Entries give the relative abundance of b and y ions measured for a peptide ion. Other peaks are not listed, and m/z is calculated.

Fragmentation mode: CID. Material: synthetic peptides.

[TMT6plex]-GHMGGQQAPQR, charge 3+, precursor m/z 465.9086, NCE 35
175.119 12 (y1) / 200.619 5 (y3^2+) / 212.629 5 (b2^2+) / 236.137 1 (y4^2+) / 278.149 7 (b3^2+)
287.192 3 (b1) / 300.167 3 (y5^2+) / 303.178 4 (y2) / 306.660 26 (b4^2+) / 335.171 24 (b5^2+)
364.196 3 (y6^2+) / 392.707 4 (y7^2+) / 399.200 95 (b6^2+) / 400.230 100 (y3) / 421.217 7 (y8^2+)
424.251 95 (b2) / 471.267 37 (y4) / 486.738 24 (y9^2+) / 498.748 55 (b8^2+) / 547.274 8 (b9^2+)
555.291 20 (b3) / 599.326 54 (y5) / 611.303 16 (b10^2+) / 612.313 15 (b4) / 669.334 15 (b5)
727.385 7 (y6) / 784.406 13 (y7) / 797.393 11 (b6) / 841.427 14 (y8) / 996.488 2 (b8)

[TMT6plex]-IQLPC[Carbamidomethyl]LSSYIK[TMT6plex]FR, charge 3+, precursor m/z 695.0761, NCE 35
343.254 34 (b1) / 396.768 4 (y4^2+) / 471.313 46 (b2) / 521.816 12 (y6^2+) / 565.332 10 (y7^2+)
584.397 60 (b3) / 621.874 52 (y8^2+) / 679.445 38 (y3) / 681.450 8 (b4) / 701.889 4 (y9^2+)
750.416 100 (y10^2+) / 792.529 6 (y4) / 806.958 34 (y11^2+) / 841.480 18 (b5) / 870.987 64 (y12^2+)
881.521 32 (b11^2+) / 954.564 36 (b6) / 955.593 44 (y5) / 1042.625 6 (y6) / 1128.628 6 (b8)
1129.657 14 (y7) / 1242.741 2 (y8) / 1402.771 2 (y9) / 1499.824 12 (y10) / 1612.908 2 (y11)

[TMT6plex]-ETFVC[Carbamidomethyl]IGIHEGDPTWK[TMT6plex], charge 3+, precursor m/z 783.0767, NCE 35
359.213 2 (b1) / 376.276 10 (y1) / 380.731 1 (y4^2+) / 460.260 2 (b2) / 562.355 7 (y2)
599.806 23 (y8^2+) / 607.329 5 (b3) / 643.842 22 (b9^2+) / 656.348 3 (y9^2+) / 663.403 4 (y3)
684.859 4 (y10^2+) / 706.397 8 (b4) / 708.363 26 (b10^2+) / 736.874 10 (b11^2+) / 741.401 3 (y11^2+)
760.456 100 (y4) / 794.387 70 (b12^2+) / 821.416 2 (y12^2+) / 842.914 3 (b13^2+) / 866.428 9 (b5)
870.951 1 (y13^2+) / 875.482 6 (y5) / 893.438 11 (b14^2+) / 932.504 20 (y6) / 944.485 1 (y14^2+)
979.512 9 (b6) / 986.477 5 (b15^2+) / 995.009 1 (y15^2+) / 1036.533 18 (b7) / 1061.547 16 (y7)
1149.618 29 (b8) / 1198.605 7 (y8)

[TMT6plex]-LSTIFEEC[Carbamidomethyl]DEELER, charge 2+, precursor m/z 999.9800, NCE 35
343.254 28 (b1) / 417.246 20 (y3) / 430.286 22 (b2) / 475.698 4 (y7^2+) / 531.334 46 (b3)
546.288 22 (y4) / 604.740 2 (y9^2+) / 644.418 63 (b4) / 675.331 96 (y5) / 734.817 4 (y11^2+)
790.358 20 (y6) / 791.486 48 (b5) / 828.857 9 (y13^2+) / 920.529 70 (b6) / 950.388 70 (y7)
1049.572 54 (b7) / 1079.431 50 (y8) / 1208.474 39 (y9) / 1209.602 30 (b8) / 1324.629 100 (b9)
1355.542 98 (y10) / 1453.672 24 (b10) / 1468.626 30 (y11) / 1569.674 24 (y12) / 1582.714 24 (b11)
1656.706 67 (y13) / 1695.798 9 (b12) / 1824.841 30 (b13)

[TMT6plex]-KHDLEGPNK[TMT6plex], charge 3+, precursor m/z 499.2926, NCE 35
248.166 16 (b2^2+) / 294.189 16 (y3^2+) / 305.679 48 (b3^2+) / 322.700 9 (y4^2+) / 358.265 2 (b1)
362.221 36 (b4^2+) / 376.276 12 (y1) / 387.221 2 (y5^2+) / 426.742 100 (b5^2+) / 443.763 5 (y6^2+)
455.253 59 (b6^2+) / 495.324 3 (b2) / 560.801 9 (b8^2+) / 569.806 3 (y8^2+) / 587.371 40 (y3)
610.351 10 (b3) / 644.393 64 (y4) / 723.435 5 (b4) / 773.435 21 (y5) / 852.478 5 (b5)
886.520 3 (y6) / 909.499 3 (b6)